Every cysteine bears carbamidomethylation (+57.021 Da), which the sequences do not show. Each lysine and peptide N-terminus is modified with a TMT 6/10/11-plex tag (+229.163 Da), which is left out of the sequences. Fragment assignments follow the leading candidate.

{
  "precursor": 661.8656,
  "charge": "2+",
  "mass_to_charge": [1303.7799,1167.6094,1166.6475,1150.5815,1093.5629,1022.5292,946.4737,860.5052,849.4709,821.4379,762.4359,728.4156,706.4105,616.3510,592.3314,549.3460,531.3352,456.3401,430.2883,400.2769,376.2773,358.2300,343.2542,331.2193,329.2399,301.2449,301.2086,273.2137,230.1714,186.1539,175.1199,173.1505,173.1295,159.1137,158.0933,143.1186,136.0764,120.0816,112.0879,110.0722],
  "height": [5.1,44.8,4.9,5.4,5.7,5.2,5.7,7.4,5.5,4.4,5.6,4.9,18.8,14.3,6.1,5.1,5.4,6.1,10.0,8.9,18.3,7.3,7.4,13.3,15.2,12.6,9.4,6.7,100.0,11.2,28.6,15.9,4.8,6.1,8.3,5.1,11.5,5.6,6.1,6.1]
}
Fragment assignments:
- y1 +R, 175.12
- y10, 1022.53
- b1 +A, 301.21
- b4 +AGY, 592.33
- b6 +AV, 762.44
- b7 +S, 849.47
- y1-NH3, 158.09
- a1, 273.21
- immonium R-NH3, 112.09
- immonium Y, 136.08
- intact tag, 230.17
Best candidate: AAGYAVSLGER
Estimated probability: 0.99
Lower-ranked matches: none close
Molecular formula: C55[13C]4H96N15[15N]O18
Theoretical neutral mass: 1321.7193 Da
Share of listed intensity explained: 40%
Bonds covered: 5 of 10
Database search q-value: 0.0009
From protein: IclR family transcriptional regulator (H16_A1299, Q0KC32)
Position in protein: 183-193
Precursor neutral mass: 1321.717 Da

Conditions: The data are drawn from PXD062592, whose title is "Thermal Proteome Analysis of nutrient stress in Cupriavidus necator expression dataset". The sample was sourced from Cupriavidus necator H16. Experimental condition: strain: H16; material: cells. Proteins were cut into peptides with trypsin. Tandem mass spectra were obtained on Q Exactive. Processing: isotope clusters collapsed and converted to charge 1; other peaks left as measured.